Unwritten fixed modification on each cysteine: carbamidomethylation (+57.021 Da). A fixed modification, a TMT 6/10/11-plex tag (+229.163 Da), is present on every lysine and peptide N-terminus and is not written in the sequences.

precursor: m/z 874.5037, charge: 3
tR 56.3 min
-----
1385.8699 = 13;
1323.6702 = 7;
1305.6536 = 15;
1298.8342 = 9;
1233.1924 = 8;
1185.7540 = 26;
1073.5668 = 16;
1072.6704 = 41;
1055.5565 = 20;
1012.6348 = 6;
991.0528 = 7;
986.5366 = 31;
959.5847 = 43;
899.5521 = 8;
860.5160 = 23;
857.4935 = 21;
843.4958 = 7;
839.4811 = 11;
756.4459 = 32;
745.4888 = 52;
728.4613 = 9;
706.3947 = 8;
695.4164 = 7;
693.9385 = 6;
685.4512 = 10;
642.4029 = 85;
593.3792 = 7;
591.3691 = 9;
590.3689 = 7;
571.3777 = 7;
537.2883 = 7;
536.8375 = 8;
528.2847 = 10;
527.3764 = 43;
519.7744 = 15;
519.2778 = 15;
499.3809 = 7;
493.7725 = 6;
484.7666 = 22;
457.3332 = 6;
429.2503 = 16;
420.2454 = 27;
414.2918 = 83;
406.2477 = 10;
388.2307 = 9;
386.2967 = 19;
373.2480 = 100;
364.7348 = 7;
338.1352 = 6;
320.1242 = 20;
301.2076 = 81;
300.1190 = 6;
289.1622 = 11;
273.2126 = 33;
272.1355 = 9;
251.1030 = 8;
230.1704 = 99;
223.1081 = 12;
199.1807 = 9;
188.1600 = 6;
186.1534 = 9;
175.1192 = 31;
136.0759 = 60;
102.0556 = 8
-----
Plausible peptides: {"AIIDNTESYSLLIVDKVNR": "99%"}
PTMs: only the fixed ones; Mass error: +1.9 ppm; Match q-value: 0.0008; Source protein: Titin (Ttn, A2ASS6); Residues: 31280-31298; Protein's organism: Mus musculus; Residues whose order the peaks leave open: none
Peak labels: 102.0556 is Imm-E | 136.0759 is Imm-Y | 175.1192 is y1 | 223.1081 is int. SY-CO | 230.1704 is cleaved tag | 251.1030 is int. SY | 272.1355 is y2-NH3 | 273.2126 is a1 | 289.1622 is y2 | 301.2076 is b1 | 320.1242 is int. SYS-H2O | 338.1352 is int. SYS | 364.7348 is y4-NH3++ | 373.2480 is y4++ | 386.2967 is a2 | 388.2307 is y3 | 414.2918 is b2 | 457.3332 is int. KV | 499.3809 is a3 | 527.3764 is b3 | 536.8375 is y7++ | 571.3777 is int. KVN | 593.3792 is y8++ | 642.4029 is b4 | 728.4613 is y4-NH3 | 745.4888 is y4 | 756.4459 is b5 | 839.4811 is b6-H2O | 843.4958 is y5-NH3 | 857.4935 is b6 | 860.5160 is y5 | 959.5847 is y6 | 986.5366 is b7 | 1055.5565 is b8-H2O | 1072.6704 is y7 | 1073.5668 is b8 | 1185.7540 is y8 | 1298.8342 is y9 | 1305.6536 is b10-H2O | 1323.6702 is b10 | 1385.8699 is y10

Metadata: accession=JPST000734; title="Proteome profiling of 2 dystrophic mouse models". organism=Mus musculus. Digestion of the proteins employed trypsin. Instrument and fragmentation method: Q Exactive, HCD.